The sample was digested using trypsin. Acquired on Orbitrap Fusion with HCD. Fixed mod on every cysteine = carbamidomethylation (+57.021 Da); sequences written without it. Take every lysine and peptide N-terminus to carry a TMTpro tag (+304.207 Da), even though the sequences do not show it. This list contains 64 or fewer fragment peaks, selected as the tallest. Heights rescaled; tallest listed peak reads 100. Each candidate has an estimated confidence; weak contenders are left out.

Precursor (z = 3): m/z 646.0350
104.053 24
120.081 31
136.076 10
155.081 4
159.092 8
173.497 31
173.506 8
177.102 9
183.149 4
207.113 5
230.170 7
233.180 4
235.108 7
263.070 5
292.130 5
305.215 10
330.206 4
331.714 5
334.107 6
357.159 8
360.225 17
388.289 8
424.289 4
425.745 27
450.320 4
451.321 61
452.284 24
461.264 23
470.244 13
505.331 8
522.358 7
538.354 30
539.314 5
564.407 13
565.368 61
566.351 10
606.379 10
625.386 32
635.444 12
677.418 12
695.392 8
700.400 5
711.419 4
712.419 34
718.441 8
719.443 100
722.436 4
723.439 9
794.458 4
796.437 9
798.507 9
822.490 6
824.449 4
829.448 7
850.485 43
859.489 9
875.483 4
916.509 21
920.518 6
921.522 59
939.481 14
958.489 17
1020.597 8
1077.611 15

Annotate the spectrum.
104.053 (immonium M), 120.081 (immonium F), 155.081 (internal PG), 207.113 (internal FS-CO), 235.108 (internal FS), 292.130 (internal GFS), 305.215 (tag ion), 357.159 (internal PGMA), 424.289 (a1+), 451.321 (y1+), 452.284 (b1+), 538.354 (y2+), 565.368 (b2+), 625.386 (y3+), 695.392 (y4-NH3+), 712.419 (y4+), 719.443 (b4+), 822.490 (a5+), 850.485 (b5+), 859.489 (y5+), 916.509 (y6+), 921.522 (b6+), 1020.597 (b7+), 1077.611 (b8+)

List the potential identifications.
FLPGMAVGFSSSK - near certain

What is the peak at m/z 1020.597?
m/z 1020.597 is assigned as b7+, that is, the first 7 residues (FLPGMAV), charge 1+.

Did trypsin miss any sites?
Count: 0.

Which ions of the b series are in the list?
b1, b2, b4, b5, b6, b7 and b8.